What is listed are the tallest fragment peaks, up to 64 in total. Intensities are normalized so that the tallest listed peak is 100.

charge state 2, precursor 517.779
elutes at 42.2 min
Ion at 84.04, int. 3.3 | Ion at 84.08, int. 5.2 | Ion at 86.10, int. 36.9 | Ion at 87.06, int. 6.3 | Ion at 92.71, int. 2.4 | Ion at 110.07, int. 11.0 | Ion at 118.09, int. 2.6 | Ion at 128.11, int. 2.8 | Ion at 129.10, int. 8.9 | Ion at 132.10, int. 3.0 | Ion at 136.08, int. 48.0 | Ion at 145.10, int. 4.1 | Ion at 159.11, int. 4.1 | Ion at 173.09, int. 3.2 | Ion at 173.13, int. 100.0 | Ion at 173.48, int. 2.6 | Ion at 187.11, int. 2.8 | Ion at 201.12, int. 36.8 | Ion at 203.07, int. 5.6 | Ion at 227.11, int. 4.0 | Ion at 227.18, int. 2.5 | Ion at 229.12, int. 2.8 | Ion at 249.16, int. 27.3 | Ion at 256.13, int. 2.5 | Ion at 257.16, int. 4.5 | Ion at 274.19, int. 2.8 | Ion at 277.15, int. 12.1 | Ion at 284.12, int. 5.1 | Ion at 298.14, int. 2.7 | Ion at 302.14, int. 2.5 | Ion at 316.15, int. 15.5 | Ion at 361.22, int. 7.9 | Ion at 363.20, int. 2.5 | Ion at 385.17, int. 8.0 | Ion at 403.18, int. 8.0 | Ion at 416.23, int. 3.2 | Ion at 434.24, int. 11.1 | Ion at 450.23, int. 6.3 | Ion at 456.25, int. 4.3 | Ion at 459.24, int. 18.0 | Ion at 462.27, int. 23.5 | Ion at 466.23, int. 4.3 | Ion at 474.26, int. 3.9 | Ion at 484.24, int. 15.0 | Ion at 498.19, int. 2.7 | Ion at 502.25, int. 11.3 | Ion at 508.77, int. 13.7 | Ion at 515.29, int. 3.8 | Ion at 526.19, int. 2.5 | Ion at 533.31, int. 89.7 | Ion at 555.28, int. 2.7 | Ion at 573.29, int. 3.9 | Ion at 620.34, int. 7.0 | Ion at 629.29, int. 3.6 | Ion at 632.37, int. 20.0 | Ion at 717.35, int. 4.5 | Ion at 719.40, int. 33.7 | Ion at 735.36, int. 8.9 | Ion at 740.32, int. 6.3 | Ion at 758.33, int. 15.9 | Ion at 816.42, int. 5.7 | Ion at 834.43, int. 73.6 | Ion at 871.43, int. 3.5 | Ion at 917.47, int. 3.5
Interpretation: SLDSVATSRV
Assignment confidence: very high
Chemical formula: C42H75N13O17
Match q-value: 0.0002
Observed mass: 1033.543 Da
Identified fragments:
  173.13 a2
  533.31 y5
  834.43 y8
  86.10 imm. L/I
  201.12 b2
  719.40 y7
  462.27 y4
  632.37 y6
  459.24 b9++
  316.15 b3
  484.24 b5-H2O
  508.77 parent-H2O++
  502.25 b5
  403.18 b4
  385.17 b4-H2O
  361.22 y3
  450.23 b9-H2O++
  816.42 y8-H2O
  203.07 internal DS
  284.12 internal DSV-H2O
  257.16 y2-NH3
  159.11 internal SV-CO
  145.10 internal AT-CO
  573.29 b6
  474.26 y9++
  515.29 y5-H2O
  917.47 b9
  173.09 internal AT
  416.23 internal ATSR
  229.12 internal LD
  187.11 internal SV
  274.19 y2
  298.14 b3-H2O
  555.28 b6-H2O
  118.09 y1
  302.14 internal DSV

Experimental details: The sample analysed here came from Homo sapiens. No protease was used to prepare these peptides. Fragmentation was carried out by HCD, with Orbitrap Fusion as the instrument.